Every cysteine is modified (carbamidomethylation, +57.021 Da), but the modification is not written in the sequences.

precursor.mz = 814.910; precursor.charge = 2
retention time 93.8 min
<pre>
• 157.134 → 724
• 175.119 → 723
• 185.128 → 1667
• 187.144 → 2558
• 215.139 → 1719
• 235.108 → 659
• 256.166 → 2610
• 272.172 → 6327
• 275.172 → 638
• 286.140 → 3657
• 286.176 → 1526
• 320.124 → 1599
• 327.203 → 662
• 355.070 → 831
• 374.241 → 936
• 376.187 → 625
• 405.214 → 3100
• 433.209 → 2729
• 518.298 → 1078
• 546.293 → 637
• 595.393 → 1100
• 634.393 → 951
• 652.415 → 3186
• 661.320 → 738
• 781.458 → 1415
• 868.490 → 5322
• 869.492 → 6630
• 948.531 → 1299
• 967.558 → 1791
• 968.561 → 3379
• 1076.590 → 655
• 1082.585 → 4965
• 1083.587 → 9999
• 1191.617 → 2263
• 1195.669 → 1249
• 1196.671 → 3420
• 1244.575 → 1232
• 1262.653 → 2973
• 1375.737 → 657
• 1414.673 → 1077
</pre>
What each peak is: y10 = 1244.575; y12 +AV = 1414.673; b2 +TI = 215.139; b3 +A = 286.176; a2 = 187.144
Plausible peptides:
1) TIAVDFTLDDIYDK - uncertain, 60%
Observed mass: 1627.805 Da
Another precursor seems to contribute: IGDFIDVSEGPLIPR/2 at m/z 814.44, with y1 = 175.119; y2 = 272.172; b3 = 286.140; b4 = 433.209; b5 = 546.293; y5 = 595.393; y6 = 652.415; b6 = 661.320; y7 = 781.458; y8 = 868.490; y9 = 967.558; y10 = 1082.585; y11 = 1195.669

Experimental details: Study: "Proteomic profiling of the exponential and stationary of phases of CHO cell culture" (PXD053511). Origin (species): Cricetulus griseus. Recorded for this sample: strain: CHO-K1GS (non-antibody producing); material: cell pellet; medium: CD FortiCHO with 4 mM L-glutamine; treatment: cycloheximide before harvest; dose: 100 µg/ml for 5 min; time: 96 h (exponential phase). The proteins had been digested by trypsin. Mass spectrometer: Orbitrap Eclipse. Fragmentation method: HCD.